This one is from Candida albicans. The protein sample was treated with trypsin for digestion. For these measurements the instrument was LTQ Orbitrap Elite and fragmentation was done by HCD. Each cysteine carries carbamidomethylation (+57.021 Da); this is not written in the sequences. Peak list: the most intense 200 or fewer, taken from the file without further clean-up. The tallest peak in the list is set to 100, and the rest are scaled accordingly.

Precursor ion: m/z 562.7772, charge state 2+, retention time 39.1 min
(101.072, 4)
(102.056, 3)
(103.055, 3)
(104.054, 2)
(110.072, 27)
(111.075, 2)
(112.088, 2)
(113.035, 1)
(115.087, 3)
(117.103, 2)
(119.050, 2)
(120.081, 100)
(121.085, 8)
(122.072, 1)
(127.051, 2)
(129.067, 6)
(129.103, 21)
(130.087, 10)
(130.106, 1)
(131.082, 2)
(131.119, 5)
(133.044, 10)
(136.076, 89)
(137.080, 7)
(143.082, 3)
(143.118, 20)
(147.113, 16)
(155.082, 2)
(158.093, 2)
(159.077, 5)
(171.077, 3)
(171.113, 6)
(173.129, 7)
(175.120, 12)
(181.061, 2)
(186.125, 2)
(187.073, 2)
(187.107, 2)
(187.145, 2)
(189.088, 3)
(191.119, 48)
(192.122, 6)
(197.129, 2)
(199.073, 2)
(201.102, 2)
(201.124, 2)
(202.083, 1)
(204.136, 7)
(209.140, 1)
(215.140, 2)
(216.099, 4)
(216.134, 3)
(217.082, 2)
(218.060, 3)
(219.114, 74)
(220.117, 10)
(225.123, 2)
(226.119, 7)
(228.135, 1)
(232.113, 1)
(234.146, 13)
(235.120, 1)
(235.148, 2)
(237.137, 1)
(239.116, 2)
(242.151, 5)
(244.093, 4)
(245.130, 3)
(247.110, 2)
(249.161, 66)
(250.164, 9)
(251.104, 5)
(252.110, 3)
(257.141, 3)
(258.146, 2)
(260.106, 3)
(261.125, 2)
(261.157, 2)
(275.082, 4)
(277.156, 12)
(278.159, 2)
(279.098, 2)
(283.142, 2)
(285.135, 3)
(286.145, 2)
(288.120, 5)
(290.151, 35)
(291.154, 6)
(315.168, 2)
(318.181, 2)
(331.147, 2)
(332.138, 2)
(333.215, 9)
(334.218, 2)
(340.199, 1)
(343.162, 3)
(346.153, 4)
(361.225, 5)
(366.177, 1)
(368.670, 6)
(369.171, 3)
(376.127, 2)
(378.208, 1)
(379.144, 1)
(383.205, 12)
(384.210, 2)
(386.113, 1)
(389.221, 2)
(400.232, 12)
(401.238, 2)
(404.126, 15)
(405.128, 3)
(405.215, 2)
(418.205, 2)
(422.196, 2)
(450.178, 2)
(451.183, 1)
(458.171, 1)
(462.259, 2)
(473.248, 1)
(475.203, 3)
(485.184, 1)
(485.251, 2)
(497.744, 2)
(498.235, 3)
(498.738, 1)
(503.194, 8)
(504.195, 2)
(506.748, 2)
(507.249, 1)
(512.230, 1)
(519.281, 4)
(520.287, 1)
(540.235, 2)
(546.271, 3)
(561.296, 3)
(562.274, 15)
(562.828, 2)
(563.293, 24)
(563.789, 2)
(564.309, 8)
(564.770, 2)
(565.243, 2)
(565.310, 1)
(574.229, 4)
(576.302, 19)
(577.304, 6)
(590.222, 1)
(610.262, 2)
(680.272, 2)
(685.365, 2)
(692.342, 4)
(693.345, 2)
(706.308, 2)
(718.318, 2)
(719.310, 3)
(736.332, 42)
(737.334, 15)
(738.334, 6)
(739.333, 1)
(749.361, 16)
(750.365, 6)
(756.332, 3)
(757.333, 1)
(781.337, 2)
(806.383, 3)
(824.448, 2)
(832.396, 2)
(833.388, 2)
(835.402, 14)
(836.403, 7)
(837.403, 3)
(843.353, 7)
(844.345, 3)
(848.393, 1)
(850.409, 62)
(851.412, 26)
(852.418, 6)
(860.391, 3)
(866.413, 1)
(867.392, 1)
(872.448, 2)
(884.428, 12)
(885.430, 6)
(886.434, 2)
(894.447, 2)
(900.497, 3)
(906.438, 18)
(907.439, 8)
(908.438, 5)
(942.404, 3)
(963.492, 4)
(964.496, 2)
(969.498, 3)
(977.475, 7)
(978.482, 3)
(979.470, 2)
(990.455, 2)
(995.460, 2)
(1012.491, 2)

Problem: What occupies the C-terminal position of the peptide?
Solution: K, lysine.

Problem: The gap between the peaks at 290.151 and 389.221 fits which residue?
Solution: Subtraction gives 99.070, which matches the residue mass of valine (V) (99.068).

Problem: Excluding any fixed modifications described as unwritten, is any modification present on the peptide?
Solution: No, nothing to report.

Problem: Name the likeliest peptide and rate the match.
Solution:
1. FAAVCGGEVSK | 0.99

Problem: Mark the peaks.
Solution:
147.11: y1
234.15: y2
333.22: y3
462.26: y4
519.28: y5
576.30: y6
736.33: y7
368.67: y7^2
835.40: y8
418.21: y8^2
906.44: y9
977.48: y10
219.11: b2
290.15: b3
389.22: b4
129.10: y1-H2O
130.09: y1-NH3
216.13: y2-H2O
718.32: y7-H2O
719.31: y7-NH3
201.10: b2-H2O
191.12: a2
361.23: a4
115.09: int. AA-CO
143.08: int. AA
143.12: int. AV-CO
159.08: int. GE-CO
171.11: int. AV
187.07: int. GE
187.11: int. VS
218.06: int. CG
232.11: int. VC-CO
242.15: int. AAV
244.09: int. GGE
260.11: int. VC
275.08: int. CGG
331.15: int. AVC
343.16: int. GGEV
404.13: int. CGGE
102.06: immonium E
120.08: immonium F
133.04: immonium C(cam)
121.09: immonium F 13C
130.11: y1-H2O 13C
192.12: a2 13C
220.12: b2 13C
235.15: y2 13C
291.15: b3 13C
334.22: y3 13C
369.17: y7^2 13C
405.13: int. CGGE 13C
520.29: y5 13C
577.30: y6 13C
737.33: y7 13C
738.33: y7 13C2
739.33: y7 13C3
836.40: y8 13C
837.40: y8 13C2
907.44: y9 13C
908.44: y9 13C2
978.48: y10 13C

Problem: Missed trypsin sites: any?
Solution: Zero.

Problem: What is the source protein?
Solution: Coatomer subunit gamma (SEC21, A0A1D8PDE3), residues 533 to 543.

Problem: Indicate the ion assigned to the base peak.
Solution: At m/z 120.081 the ion is immonium F, which denotes the immonium ion of phenylalanine.

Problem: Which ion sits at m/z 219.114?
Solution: m/z: 219.114 | Ion: b2 | Description: the first 2 residues (FA), charge 1+